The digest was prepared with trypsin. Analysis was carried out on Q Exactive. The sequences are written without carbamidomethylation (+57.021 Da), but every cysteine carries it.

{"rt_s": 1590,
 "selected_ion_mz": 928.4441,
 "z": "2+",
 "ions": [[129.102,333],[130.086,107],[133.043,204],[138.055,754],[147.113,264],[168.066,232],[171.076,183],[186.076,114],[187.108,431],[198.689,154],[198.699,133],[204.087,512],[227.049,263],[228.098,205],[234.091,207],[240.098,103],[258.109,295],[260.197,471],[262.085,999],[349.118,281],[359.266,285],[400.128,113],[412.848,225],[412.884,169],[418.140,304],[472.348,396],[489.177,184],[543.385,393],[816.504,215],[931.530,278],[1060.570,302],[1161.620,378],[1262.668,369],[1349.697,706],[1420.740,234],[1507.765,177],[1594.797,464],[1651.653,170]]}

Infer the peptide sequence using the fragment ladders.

A precursor at m/z 928.4441 with charge 2+ means a neutral mass of 1854.874 Da.

y series read C-terminus first; origin at water plus a proton (19.018):
y1 147.113: +128.095 = K
y2 260.197: +113.084 = L/I
y3 359.266: +99.069 = V
y4 472.348: +113.082 = L/I
y5 543.385: +71.037 = A
y7 816.504: +273.119 = a gap that fits C(+57.02) + L/I, or S + W (order open)
y8 931.530: +115.026 = D
y9 1060.570: +129.040 = E
y10 1161.620: +101.050 = T
y11 1262.668: +101.048 = T
y12 1349.697: +87.029 = S
y13 1420.740: +71.043 = A
y14 1507.765: +87.025 = S
y15 1594.797: +87.032 = S
Mass difference, last y ion to MH+: 261.08 = a gap that fits C(+57.02) + T, or M(+15.99) + N (order open)

b-ion series, N-terminus onward, starting at 1.007 (a proton):
b2 262.085: +261.078 = a gap that fits C(+57.02) + T, or M(+15.99) + N (order open)
b3 349.118: +87.033 = S

From these steps alone: (261.078 Da)SSASTTED(273.119 Da)ALVLK. Leu and Ile weigh the same, so both are written L.

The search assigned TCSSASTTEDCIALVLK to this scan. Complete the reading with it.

TC(cam) accounts for the 261.078 gap (calc. 261.078).
C(cam)I accounts for the 273.119 gap (calc. 273.115).
Whole peptide: calculated 1854.870 Da, measured 1854.874.

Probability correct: 99%
Ion assignments:
129.102  y1-H2O
130.086  y1-NH3
133.043  imm. C(cam)
147.113  y1
234.091  a2
260.197  y2
262.085  b2
349.118  b3
359.266  y3
418.140  b4-H2O
472.348  y4
489.177  b5-H2O
543.385  y5
816.504  y7
931.530  y8
1060.570  y9
1161.620  y10
1262.668  y11
1349.697  y12
1420.740  y13
1507.765  y14
1594.797  y15